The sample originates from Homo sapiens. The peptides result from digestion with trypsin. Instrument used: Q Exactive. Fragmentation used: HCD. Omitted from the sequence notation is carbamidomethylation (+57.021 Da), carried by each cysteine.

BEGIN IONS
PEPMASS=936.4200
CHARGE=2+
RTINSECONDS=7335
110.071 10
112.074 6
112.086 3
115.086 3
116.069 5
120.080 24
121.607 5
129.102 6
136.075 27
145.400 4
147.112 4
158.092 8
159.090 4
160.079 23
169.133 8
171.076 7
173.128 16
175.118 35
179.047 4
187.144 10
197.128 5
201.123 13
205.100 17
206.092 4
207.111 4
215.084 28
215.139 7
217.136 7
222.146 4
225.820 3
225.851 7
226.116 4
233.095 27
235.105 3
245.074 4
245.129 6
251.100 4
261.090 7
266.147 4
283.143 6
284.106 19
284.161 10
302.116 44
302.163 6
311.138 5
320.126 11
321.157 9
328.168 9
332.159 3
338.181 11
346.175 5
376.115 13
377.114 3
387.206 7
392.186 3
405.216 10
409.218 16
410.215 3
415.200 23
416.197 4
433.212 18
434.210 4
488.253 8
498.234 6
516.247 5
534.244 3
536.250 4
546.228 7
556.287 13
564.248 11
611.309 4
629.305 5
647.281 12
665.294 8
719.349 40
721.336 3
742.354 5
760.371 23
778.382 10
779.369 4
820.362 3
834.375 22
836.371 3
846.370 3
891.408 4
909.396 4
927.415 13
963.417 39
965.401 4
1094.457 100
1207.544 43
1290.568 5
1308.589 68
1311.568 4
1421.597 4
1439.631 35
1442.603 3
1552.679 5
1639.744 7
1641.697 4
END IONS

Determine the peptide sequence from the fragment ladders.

The 2+ precursor at m/z 936.4200 corresponds to a neutral mass of 1870.825 Da.

In the y series, reading runs from the C-terminus and begins at water plus a proton (19.018):
y1 175.118: +156.100 = R
y2 338.181: +163.063 = Y
y3 409.218: +71.037 = A
y4 556.287: +147.069 = F
y5 719.349: +163.062 = Y
y6 834.375: +115.026 = D
y7 963.417: +129.042 = E
y8 1094.457: +131.040 = M
y9 1207.544: +113.087 = L/I
y10 1308.589: +101.045 = T
y11 1439.631: +131.042 = M
y13 1639.744: +200.113 = possibly L/I + S, or T + V (order not shown)
Final y -> MH+: 232.09 = possibly M + T (order not shown)

b series | from N-terminus | start H+ (1.007):
b2 233.095: +232.088 = possibly M + T (order not shown)
b3 320.126: +87.031 = S
b4 433.212: +113.086 = L/I
b5 564.248: +131.036 = M
b6 665.294: +101.046 = T
b7 778.382: +113.088 = L/I

From these steps alone: [232.088]SLMTLMEDYFAYR. Mass does not tell L from I, so L stands for either.

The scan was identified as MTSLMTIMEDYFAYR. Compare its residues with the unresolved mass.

- MT: calculated 232.088, observed 232.088
Its calculated mass is 1870.830 Da, and the precursor gives 1870.825.

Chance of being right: 0.99
Annotated peaks: 1094.457 [y8] | 1308.589 [y10] | 302.116 [b3-H2O] | 1207.544 [y9] | 719.349 [y5] | 963.417 [y7] | 175.118 [y1] | 1439.631 [y11] | 215.084 [b2-H2O] | 233.095 [b2] | 136.075 [Imm-Y] | 120.080 [Imm-F] | 415.200 [b4-H2O] | 760.371 [b7-H2O] | 834.375 [y6] | 433.212 [b4] | 205.100 [a2] | 173.128 [int(SL-CO)] | 409.218 [y3] | 927.415 [p-H2O^2] | 376.115 [int(MED)] | 201.123 [int(SL)] | 556.287 [y4] | 647.281 [b6-H2O] | 564.248 [b5] | 320.126 [b3] | 338.181 [y2] | 405.216 [a4] | 187.144 [int(TI-CO)] | 778.382 [b7] | 321.157 [y2-NH3] | 665.294 [b6] | 158.092 [y1-NH3] | 215.139 [int(TI)] | 217.136 [int(LM-CO)] | 261.090 [int(ME)] | 1639.744 [y13] | 283.143 [int(YF-CO)] | 245.129 [int(LM)] | 311.138 [int(YF)] | 197.128 [int(TI-H2O)] | 1290.568 [y10-H2O] | 207.111 [int(AY-CO)] | 891.408 [b8-H2O] | 245.074 [int(ED)] | 235.105 [int(AY)] | 112.086 [Imm-R-NH3]